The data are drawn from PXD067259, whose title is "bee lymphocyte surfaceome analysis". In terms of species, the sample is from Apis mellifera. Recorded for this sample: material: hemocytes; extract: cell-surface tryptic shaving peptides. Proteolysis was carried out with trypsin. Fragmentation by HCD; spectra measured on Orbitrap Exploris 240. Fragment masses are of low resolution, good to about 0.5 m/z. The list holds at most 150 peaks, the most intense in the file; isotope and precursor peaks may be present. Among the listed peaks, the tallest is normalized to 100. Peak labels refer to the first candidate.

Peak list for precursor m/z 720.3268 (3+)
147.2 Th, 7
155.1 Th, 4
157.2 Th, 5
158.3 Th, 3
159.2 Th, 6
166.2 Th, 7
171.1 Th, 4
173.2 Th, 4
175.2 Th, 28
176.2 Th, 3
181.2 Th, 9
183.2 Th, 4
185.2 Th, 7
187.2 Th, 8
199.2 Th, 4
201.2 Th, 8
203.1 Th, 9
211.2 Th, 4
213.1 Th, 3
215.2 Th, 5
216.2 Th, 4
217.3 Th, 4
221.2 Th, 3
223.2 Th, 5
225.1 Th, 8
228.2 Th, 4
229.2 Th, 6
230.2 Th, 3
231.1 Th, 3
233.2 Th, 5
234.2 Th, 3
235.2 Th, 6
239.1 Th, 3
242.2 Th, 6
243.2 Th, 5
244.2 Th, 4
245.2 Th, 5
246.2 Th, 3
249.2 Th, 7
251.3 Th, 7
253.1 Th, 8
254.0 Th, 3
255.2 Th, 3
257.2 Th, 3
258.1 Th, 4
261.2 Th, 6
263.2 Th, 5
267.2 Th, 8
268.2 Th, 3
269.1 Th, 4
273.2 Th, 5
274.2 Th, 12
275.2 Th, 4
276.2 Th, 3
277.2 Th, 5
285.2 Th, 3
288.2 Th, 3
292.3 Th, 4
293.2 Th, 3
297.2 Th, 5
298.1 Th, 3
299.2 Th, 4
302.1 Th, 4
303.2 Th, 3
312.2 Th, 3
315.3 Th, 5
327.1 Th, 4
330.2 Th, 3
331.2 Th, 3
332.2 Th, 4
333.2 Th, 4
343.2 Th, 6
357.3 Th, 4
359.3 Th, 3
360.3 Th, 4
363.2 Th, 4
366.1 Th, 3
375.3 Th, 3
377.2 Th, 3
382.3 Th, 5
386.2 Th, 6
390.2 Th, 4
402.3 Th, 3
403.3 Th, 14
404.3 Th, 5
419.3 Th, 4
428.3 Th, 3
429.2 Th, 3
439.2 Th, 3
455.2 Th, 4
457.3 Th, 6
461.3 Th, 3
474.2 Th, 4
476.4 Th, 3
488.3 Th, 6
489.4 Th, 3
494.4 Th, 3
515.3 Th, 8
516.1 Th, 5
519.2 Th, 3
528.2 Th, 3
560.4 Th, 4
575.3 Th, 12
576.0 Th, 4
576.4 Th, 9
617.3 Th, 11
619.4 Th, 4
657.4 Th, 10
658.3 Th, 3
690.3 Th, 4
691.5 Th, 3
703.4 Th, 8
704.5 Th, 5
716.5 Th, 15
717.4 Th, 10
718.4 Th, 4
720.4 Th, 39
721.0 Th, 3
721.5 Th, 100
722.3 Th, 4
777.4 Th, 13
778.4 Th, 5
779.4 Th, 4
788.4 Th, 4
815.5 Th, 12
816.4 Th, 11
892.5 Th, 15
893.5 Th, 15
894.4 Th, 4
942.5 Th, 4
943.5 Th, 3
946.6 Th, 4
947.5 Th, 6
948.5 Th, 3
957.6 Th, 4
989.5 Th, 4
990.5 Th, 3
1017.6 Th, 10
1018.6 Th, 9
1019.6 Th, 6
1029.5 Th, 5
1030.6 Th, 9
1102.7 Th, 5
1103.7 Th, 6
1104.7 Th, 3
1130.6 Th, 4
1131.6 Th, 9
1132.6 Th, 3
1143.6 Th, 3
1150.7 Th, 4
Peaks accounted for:
y1: 175.2
y3: 403.3
y5: 575.3
y7: 777.4
y8: 892.5
y9: 1029.5
b4: 488.3
b5: 617.3
b6: 716.5
b7: 815.5
b8: 946.6
b9: 1017.6
b10: 1130.6
y1-H2O: 157.2
y9²⁺ or y14³⁺: 515.3
y3 13C: 404.3
y7 13C: 778.4
Putative peptide: RSEDEVVMALHDSDGDLDR
Probability correct: 99%
Modified residues: none; Error: -0.5 ppm; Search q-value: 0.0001; From protein: Protein lingerer isoform X1 (LOC413433, A0A7M7L6C8); Location: 80-98; Taxon: Apis mellifera; Order not shown by the fragments: R1-D4, S13-D14, G15-D16, L17-D18